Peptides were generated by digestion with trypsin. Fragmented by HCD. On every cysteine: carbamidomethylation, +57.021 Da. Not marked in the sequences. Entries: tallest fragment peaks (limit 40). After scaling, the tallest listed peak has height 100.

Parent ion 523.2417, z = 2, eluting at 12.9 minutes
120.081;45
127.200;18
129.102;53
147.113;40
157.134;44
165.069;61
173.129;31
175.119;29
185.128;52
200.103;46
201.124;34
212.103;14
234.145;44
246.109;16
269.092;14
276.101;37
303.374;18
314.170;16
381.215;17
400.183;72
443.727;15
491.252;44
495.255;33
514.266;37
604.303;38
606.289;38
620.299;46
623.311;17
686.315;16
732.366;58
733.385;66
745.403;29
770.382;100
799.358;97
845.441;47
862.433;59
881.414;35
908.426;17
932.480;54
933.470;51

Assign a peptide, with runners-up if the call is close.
{"M(+15.99)QFQNFSK": "99%"}

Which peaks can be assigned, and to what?
imm F 120.081
y1-H2O 129.102
y1 147.113
b2-CH4SO 212.103
y2 234.145
b2 276.101
y3 381.215
y4 495.255
y5-NH3 606.289
y5 623.311
y6 770.382
y7-NH3 881.414
Further peaks fit a co-eluting peptide: LAELESQTR [z=2] - y1 175.119, b2 185.128, b3 314.170, y5 620.299, y6 733.385, y8 933.470